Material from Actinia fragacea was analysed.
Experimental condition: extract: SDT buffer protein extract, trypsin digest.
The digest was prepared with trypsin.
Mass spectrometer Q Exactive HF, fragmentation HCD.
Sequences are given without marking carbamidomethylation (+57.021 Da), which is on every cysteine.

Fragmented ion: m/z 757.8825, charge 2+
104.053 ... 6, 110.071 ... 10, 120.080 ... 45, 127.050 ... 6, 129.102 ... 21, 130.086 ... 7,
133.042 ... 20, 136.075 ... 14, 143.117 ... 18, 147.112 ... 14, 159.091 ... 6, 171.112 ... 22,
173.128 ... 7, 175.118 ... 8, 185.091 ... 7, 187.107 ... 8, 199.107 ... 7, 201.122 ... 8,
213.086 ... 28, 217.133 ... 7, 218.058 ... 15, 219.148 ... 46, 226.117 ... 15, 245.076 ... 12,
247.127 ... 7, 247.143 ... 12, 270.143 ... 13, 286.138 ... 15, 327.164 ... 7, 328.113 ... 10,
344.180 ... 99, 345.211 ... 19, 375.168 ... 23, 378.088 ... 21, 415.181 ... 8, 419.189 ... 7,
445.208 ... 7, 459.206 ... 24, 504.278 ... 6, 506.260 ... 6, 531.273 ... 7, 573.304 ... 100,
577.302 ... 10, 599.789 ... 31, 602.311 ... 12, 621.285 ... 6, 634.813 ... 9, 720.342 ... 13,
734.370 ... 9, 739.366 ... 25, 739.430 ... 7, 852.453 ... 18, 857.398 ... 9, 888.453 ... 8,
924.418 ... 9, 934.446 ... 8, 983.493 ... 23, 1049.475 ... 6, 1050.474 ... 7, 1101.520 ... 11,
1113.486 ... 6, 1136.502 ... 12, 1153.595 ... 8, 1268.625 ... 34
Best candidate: FVDGLMIHAGEPTK 0.99
Mods: none
Chemical formula: C68H107N17O20S
Theoretical neutral mass: 1513.7599 Da
Error: -6.2 ppm
Bond coverage: 10 of 13
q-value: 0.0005
From protein: 40S ribosomal protein S3 (LOC116301252, A0A6P8IHX1)
Observed mass: 1513.750 Da
Matched peaks: 147.112: y1 | 345.211: y3 | 531.273: y5 | 602.311: y6 | 739.366: y7 | 852.453: y8 | 983.493: y9 | 1153.595: y11 | 577.302: y11²⁺ | 1268.625: y12 | 634.813: y12²⁺ | 247.143: b2 | 419.189: b4 | 129.102: y1-H2O | 130.086: y1-NH3 | 219.148: a2 | 286.138: int DGL | 104.053: imm. M | 110.071: imm. H | 120.080: imm. F